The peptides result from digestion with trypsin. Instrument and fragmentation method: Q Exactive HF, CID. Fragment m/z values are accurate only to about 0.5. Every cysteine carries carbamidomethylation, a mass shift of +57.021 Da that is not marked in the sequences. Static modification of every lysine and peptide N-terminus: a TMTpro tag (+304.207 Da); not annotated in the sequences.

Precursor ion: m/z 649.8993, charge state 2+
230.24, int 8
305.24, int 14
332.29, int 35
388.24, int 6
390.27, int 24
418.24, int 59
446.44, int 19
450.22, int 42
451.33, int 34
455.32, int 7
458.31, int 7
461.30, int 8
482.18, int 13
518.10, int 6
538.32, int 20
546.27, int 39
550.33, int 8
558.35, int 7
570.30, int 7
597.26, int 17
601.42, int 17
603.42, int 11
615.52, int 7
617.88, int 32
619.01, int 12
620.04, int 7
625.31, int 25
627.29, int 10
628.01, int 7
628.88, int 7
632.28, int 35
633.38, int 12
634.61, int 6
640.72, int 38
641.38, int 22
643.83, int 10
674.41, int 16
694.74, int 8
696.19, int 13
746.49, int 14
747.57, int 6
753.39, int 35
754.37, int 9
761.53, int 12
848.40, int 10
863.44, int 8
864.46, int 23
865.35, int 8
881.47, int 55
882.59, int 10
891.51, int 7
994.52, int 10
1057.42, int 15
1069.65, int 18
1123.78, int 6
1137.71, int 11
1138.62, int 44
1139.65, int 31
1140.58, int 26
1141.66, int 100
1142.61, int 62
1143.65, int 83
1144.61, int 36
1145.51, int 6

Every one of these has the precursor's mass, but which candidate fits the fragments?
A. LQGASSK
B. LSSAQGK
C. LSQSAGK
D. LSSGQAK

Answer: A, LQGASSK. Count of matched b and y ions: 12 for A, 4 for B, 5 for C and 4 for D.

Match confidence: confident, 99%
Fragment matches: y_2+ (538.32); y_3+ (625.31); y_5+ (753.39); y_6+ (881.47); b_1+ (418.24); b_2+ (546.27); b_3+ (603.42); b_4+ (674.41); b_5+ (761.53); b_6+ (848.40); y_6-H2O+ (863.44); y_6-NH3+ (864.46); a_1+ (390.27); precursor-H2O++ (640.72); y_5+ M+1 (754.37); y_6-NH3+ M+1 (865.35); y_6+ M+1 (882.59)